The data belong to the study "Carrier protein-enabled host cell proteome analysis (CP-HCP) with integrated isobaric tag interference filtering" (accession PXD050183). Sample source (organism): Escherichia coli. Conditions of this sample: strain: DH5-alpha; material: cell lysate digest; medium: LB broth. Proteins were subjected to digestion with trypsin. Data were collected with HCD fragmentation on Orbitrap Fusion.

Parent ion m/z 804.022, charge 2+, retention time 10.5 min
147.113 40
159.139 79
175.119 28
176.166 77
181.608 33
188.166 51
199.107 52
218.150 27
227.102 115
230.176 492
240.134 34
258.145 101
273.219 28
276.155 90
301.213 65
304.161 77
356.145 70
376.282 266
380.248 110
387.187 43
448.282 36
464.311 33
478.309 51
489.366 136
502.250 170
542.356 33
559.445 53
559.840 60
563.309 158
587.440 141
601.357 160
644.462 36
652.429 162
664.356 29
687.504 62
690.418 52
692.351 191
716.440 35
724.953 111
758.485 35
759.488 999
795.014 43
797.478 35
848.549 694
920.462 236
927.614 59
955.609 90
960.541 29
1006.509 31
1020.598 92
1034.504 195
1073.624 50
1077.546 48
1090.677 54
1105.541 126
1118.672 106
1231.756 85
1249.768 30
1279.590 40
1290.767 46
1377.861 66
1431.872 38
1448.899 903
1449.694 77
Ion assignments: b3 759.488; y5 848.549; y1 376.282; y3 652.429; b1 587.440; y2 489.366; b6 1118.672; y7 1020.598; b5 955.609; b7 1231.756; b6(2+) 559.840; a5 927.614; a6 1090.677; a1 559.445; b5(2+) 478.309; prec-18(2+) 795.014; b2 644.462
Proposed peptide: (tmt)-K(tmt)GDPVYLK(tmt) - 0.99
Chemical formula: C67[13C]12H130N13[15N]3O18; Calculated monoisotopic mass: 1606.0063 Da; Protein's organism: Escherichia coli; Precursor neutral mass: 1606.029 Da